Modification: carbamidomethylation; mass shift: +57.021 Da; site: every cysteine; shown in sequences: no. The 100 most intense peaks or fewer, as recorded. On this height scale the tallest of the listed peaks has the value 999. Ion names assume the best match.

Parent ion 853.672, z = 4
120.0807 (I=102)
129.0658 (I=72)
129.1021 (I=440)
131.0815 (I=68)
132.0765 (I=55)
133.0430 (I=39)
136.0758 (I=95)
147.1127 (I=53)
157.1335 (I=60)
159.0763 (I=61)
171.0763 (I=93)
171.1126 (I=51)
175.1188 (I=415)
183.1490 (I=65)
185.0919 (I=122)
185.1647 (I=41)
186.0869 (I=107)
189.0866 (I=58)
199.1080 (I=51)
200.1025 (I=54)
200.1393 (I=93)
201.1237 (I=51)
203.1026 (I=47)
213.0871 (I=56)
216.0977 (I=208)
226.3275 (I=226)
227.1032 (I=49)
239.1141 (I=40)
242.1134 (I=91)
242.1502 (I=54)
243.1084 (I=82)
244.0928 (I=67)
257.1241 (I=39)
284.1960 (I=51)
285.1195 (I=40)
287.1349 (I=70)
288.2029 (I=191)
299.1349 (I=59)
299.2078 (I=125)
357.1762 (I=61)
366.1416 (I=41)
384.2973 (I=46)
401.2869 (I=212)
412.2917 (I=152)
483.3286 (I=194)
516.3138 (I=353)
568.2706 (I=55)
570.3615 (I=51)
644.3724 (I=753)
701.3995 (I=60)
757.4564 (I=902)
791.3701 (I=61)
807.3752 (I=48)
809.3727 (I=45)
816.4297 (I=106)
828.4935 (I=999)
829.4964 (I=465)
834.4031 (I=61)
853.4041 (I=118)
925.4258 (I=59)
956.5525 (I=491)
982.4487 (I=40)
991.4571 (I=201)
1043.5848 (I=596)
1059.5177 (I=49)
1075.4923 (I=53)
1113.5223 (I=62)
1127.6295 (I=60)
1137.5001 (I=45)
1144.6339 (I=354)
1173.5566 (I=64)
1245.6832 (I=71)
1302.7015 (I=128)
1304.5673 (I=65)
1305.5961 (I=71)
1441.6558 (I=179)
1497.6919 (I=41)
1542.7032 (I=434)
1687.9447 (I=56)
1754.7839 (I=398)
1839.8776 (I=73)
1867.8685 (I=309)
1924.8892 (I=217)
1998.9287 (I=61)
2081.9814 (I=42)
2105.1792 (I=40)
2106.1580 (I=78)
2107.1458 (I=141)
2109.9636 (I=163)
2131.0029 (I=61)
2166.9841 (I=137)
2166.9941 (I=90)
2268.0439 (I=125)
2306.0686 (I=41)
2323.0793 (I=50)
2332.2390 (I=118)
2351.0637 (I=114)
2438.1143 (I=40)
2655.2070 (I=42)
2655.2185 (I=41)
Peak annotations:
* 175.12 = y(1)
* 288.20 = y(2)
* 401.29 = y(3)
* 516.31 = y(4)
* 644.37 = y(5)
* 757.46 = y(6)
* 828.49 = y(7)
* 956.55 = y(8)
* 1043.58 = y(9)
* 1144.63 = y(10)
* 1245.68 = y(11)
* 1302.70 = y(12)
* 200.14 = b(2)
* 299.21 = b(3)
* 412.29 = b(4)
* 483.33 = b(5)
* 570.36 = b(6)
* 701.40 = b(7)
* 816.43 = b(8)
* 1059.52 = b(10)
* 1173.56 = b(11)
* 1441.66 = b(13)
* 1542.70 = b(14)
* 1754.78 = b(16)
* 1867.87 = b(17)
* 1924.89 = b(18)
* 991.46 = b(19)++
* 2109.96 = b(20)
* 2166.99 = b(21)
* 2268.04 = b(22)
* 2655.22 = b(26)
* 925.43 = b(17)-H2O++
* 982.45 = b(19)-H2O++
* 1075.49 = b(21)-NH3++
* 2351.06 = b(23)-H2O
* 2438.11 = b(24)-H2O
* 1497.69 = b(29)-NH3++
* 384.30 = a(4)
* 1839.88 = a(17)
* 2081.98 = a(20)
* 131.08 = int AS-CO
* 159.08 = int AS
* 171.08 = int TS-H2O
* 171.11 = int AV
* 185.09 = int PD-CO
* 186.09 = int GQ
* 189.09 = int TS
* 199.11 = int TP
* 200.10 = int QA
* 203.10 = int TT
* 213.09 = int PD
* 216.10 = int SQ
* 239.11 = int HT
* 242.15 = int IQ
* 243.11 = int GGQ
* 244.09 = int NE
* 284.20 = int AVL
* 287.13 = int QGT
* 357.18 = int IQD
* 568.27 = int PDIGGQ
* 829.50 = y(7) isotope
First choice: KAVLASMDNENMHTPDIGGQGTTSQAIQDIIR
How sure: high
Competing matches: none
PTMs: none | Chemical formula: C141H235N43O51S2 | Monoisotopic mass: 3410.6559 Da | From protein: Isocitrate dehydrogenase [NAD] subunit gamma 1, mitochondrial (Idh3g, P41565) | Neutral mass: 3410.659 Da | Stretches of unproven order: K1-A2, N9-E10, M12-H13, P15-D16

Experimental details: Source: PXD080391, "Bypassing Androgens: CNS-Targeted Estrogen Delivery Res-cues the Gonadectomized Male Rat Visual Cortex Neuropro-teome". Sample organism: Rattus norvegicus. Conditions of this sample: strain: Brown Norway; material: visual cortex; treatment: orchiectomy. Protein digestion was performed with trypsin. The experiment used Orbitrap Exploris 480 as its mass spectrometer.